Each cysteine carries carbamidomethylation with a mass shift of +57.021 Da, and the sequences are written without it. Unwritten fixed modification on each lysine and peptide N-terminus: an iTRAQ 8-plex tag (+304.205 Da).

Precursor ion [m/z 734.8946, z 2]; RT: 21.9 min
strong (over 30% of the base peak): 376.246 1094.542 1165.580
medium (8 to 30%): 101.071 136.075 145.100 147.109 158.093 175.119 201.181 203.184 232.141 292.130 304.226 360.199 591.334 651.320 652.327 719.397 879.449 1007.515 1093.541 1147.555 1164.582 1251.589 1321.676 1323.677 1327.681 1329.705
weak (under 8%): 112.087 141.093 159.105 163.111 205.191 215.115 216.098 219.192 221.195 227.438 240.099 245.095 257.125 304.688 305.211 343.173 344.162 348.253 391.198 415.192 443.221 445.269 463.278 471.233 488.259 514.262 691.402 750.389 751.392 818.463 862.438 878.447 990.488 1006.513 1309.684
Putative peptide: ASQQVYQQGR
Confidence: confident
Modified residues: only the fixed ones; Formula: C55[13C]7H101N20[15N]O20; Share of listed intensity explained: 36%; Bond coverage: 9 of 9; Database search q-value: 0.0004; Neutral mass: 1467.775 Da; Residues whose order the peaks leave open: none
Peak assignments: 376.246 b1, 719.397 b4, 175.119 y1, 101.071 Imm-Q, 1093.541 y9, 136.075 Imm-Y, 651.320 y5, 158.093 y1-NH3, 360.199 y3, 232.141 y2, 591.334 b3, 343.173 y3-NH3, 818.463 b5, 215.115 y2-NH3, 488.259 y4, 750.389 y6, 305.211 intact tag, 463.278 b2, 112.087 Imm-R-NH3, 348.253 a1, 878.447 y7, 445.269 b2-H2O, 471.233 y4-NH3, 1006.513 y8, 391.198 QVY internal, 691.402 a4, 443.221 SQQV internal

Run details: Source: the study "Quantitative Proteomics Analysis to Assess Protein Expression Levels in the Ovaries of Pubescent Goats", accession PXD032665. Species sampled: Capra hircus. Enzyme used for proteolysis: trypsin. Instrument: Q Exactive HF.